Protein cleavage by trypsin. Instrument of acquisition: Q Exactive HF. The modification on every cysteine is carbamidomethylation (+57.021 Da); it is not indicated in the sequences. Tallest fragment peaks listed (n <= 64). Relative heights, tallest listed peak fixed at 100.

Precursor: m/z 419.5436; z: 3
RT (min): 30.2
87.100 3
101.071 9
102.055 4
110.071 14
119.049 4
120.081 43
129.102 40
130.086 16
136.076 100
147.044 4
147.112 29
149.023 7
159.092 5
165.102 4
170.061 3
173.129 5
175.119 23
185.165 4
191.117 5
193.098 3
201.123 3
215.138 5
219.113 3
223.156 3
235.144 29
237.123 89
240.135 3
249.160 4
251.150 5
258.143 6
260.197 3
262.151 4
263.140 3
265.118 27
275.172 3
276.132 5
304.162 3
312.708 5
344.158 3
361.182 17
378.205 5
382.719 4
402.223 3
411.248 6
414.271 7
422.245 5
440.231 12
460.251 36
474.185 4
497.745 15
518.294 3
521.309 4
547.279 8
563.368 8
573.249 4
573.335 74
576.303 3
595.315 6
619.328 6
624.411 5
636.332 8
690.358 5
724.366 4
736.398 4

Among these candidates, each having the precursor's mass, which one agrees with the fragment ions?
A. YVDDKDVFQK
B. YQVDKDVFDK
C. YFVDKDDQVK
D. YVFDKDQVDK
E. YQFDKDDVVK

YVDDKDVFQK, option A.

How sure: 0.99
Fragment assignments:
- 101.071: Imm-Q
- 120.081: Imm-F
- 129.102: y1-H2O
- 130.086: y1-NH3
- 136.076: Imm-Y
- 147.112: y1
- 235.144: a2
- 258.143: y2-NH3
- 263.140: b2
- 275.172: y2
- 382.719: y6(2+)
- 422.245: y3
- 440.231: y7(2+)
- 474.185: internal DDKD
- 497.745: y8(2+)
- 521.309: y4
- 547.279: y9(2+)
- 636.332: y5
Apparently also in the isolation window: TYLVGER, 2+, precursor 419.23. Ions: y1 175.119, b2 265.118, y2 304.162, y3 361.182, b3 378.205, y4 460.251, y5 573.335, y6 736.398